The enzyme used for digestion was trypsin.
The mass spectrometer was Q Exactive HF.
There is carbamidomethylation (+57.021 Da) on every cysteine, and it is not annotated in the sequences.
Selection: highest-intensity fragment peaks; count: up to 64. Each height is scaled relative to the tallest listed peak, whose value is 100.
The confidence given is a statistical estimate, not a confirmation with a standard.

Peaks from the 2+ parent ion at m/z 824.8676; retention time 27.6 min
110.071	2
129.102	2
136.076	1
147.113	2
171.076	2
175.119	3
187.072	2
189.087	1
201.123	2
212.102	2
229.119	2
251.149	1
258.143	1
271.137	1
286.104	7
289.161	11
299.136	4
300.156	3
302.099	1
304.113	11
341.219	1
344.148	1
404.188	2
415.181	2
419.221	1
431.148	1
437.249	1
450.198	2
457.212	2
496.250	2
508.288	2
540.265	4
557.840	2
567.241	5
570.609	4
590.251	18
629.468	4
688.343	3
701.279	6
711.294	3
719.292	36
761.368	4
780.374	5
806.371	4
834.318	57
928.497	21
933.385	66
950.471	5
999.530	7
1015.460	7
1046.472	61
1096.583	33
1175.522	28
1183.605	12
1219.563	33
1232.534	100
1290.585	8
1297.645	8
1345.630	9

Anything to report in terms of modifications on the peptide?
The answer is no.

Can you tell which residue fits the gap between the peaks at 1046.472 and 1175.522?
The difference is 129.050, which corresponds to glutamate (E), residue mass 129.043.

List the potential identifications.
STDLGELVDEGEDNR (almost certain)

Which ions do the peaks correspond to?
171.076 b2-H2O
175.119 y1
187.072 int(GE)
189.087 b2
201.123 int(DL-CO)
229.119 int(DL)
286.104 b3-H2O
289.161 y2
300.156 int(LGE)
302.099 int(DEG)
304.113 b3
404.188 y3
415.181 int(DLGE)
590.251 y5
701.279 y6-H2O
719.292 y6
834.318 y7
933.385 y8
1046.472 y9
1175.522 y10
1232.534 y11
1345.630 y12

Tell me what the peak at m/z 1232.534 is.
Peak m/z 1232.534 -> y11: the last 11 residues (GELVDEGEDNR), charge 1+.

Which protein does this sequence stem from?
UspA domain-containing protein (PPAR00522_LOCUS14004, A0A7S0VC41, Polytomella parva), residues 48 to 62.